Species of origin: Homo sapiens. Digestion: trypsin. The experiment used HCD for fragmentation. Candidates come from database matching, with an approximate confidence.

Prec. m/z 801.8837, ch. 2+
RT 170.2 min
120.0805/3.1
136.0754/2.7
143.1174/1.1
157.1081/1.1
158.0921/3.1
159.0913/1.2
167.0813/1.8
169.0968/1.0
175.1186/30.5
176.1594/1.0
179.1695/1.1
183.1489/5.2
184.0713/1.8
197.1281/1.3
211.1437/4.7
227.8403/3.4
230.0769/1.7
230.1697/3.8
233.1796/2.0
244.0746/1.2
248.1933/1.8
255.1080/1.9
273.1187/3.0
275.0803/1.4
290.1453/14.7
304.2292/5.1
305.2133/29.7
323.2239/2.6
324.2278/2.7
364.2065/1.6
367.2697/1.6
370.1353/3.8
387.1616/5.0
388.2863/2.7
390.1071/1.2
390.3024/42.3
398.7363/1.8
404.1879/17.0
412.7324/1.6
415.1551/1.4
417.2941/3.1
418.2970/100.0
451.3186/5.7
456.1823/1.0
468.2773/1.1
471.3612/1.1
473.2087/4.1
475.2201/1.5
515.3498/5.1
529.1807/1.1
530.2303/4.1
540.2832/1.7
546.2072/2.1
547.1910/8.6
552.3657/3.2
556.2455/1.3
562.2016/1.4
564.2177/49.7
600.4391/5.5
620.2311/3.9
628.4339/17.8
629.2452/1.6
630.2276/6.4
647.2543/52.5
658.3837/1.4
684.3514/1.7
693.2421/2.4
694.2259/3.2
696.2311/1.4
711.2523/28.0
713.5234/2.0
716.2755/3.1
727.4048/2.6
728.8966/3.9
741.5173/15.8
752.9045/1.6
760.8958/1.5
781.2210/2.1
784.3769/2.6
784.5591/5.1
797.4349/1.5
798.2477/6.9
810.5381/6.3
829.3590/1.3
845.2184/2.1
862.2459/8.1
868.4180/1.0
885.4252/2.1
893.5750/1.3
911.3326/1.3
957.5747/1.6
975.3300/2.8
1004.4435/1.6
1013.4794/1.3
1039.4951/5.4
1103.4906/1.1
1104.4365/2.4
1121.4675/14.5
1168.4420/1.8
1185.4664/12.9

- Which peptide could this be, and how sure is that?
  (tmtpro)-IPIIC(triox)M(ox)C(cam)NDR
Certainty: highly likely

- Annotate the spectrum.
  y1-H2O 157.1081, y1-NH3 158.0921, y1 175.1186, int(PI-CO) 183.1489, int(PI) 211.1437, int(ND) 230.0769, y2-NH3 273.1187, int(C(cam)N) 275.0803, y2 290.1453, tag ion 305.2133, int(PII) 324.2278, y3-NH3 387.1616, int(C(cam)ND) 390.1071, a1 390.3024, y3 404.1879, b1 418.2970, int(PIIC(triox)) 475.2201, b2 515.3498, y4-H2O 546.2072, y4-NH3 547.1910, y4 564.2177, a3 600.4391, b3 628.4339, y5-CH4SO 647.2543, y5-H2O 693.2421, y5-NH3 694.2259, y5 711.2523, a4 713.5234, b4 741.5173, y6-CH4SO 798.2477, y6-NH3 845.2184, y6 862.2459, y7-CH4SO 911.3326, y7 975.3300, y9-CH4SO 1121.4675, y9-NH3 1168.4420, y9 1185.4664

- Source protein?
  Replication factor C subunit 1 (RFC1, P35251), residues 746 to 755.

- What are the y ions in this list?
  y1, y2, y3, y4, y5, y6, y7 and y9.